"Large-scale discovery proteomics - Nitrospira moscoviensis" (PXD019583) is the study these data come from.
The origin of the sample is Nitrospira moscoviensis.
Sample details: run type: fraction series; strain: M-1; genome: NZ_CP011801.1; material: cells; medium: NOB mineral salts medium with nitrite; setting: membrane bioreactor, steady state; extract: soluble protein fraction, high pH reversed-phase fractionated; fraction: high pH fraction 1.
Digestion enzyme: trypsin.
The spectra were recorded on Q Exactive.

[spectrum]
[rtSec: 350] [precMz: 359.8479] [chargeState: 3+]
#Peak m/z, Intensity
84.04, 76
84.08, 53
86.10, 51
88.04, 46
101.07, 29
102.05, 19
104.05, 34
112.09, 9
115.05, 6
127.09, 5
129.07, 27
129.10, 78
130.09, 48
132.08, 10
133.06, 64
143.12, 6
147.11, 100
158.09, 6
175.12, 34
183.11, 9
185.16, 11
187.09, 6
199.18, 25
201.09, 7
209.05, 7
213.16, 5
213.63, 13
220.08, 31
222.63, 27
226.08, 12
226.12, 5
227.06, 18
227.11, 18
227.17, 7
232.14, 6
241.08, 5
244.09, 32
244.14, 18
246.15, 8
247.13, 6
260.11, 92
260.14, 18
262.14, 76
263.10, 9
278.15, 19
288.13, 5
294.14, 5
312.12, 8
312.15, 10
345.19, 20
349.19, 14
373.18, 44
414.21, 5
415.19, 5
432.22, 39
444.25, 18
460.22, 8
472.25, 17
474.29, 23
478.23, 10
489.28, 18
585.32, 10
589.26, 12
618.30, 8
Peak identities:
* 147.11 = y1
* 278.15 = y2
* 349.19 = y3
* 478.23 = y4
* 244.14 = b2
* 373.18 = b3
* 472.25 = b4
* 129.10 = y1-H2O
* 130.09 = y1-NH3
* 460.22 = y4-H2O
* 589.26 = y5-NH3
* 227.11 = b2-NH3
* 345.19 = a3
* 444.25 = a4
* 84.04 = imm(E-H2O)
* 84.08 = imm(K-NH3)
* 101.07 = imm(Q)
* 102.05 = imm(E)
* 104.05 = imm(M)
* 112.09 = imm(R-NH3)
Ranked matches:
1. SREVQEAMK (prob. 0.99)
Formula: C43H76N14O16S
Precursor mass error: -6.1 ppm
Matched intensity: 44%
Measured neutral mass: 1076.522 Da
Order taken from the database: S1-R2